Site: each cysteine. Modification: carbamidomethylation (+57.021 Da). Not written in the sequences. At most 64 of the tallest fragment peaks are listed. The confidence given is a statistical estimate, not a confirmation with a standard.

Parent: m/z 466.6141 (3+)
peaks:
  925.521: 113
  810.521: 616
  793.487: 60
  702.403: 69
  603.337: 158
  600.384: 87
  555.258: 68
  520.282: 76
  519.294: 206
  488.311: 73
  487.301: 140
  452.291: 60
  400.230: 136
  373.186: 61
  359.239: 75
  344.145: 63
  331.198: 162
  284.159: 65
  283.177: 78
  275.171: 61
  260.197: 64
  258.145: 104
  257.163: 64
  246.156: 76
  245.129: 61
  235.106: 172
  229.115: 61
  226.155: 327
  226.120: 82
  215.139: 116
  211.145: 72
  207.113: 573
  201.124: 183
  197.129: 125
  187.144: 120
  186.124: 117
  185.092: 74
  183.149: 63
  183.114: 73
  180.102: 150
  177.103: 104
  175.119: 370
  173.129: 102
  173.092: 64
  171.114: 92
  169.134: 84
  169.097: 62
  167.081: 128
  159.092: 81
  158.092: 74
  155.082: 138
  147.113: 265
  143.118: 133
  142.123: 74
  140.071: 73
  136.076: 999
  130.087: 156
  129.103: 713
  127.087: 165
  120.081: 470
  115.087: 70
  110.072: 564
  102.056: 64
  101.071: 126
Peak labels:
imm. Q	101.071
imm. Y	136.076
y(1)-NH3	158.092
y(1)	175.119
a(2)	207.113
internal AGP	226.120
b(2)	235.106
y(2)	246.156
internal GPK	283.177
y(3)	359.239
y(4)	487.301
y(5)	600.384
y(7)-NH3	793.487
y(7)	810.521
Match: AYAGPKPLLQIAR
ID confidence: 0.99
Molecular formula: C65H108N18O16 | Monoisotopic mass: 1396.8191 Da | Precursor mass error: +1.0 ppm | Matched intensity: 34% | Cleavages seen: 7 of 12 | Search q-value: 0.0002 | Source protein: Large ribosomal subunit protein mL44 (mrpl3, Q7SA88) | Position in protein: 157-169 | Species: Neurospora crassa

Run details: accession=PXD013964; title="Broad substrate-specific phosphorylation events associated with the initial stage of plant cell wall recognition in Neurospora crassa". The sample under study is from Neurospora crassa. Sample details: strain: FGSC 2489; genotype: wild type; medium: Vogel's salts, pre-grown on 2% sucrose; treatment: D-galacturonic acid + L-rhamnose; dose: 1 mM each; time: 2 minute. Protease for the digest: trypsin. Measurements were performed with Q Exactive as the instrument.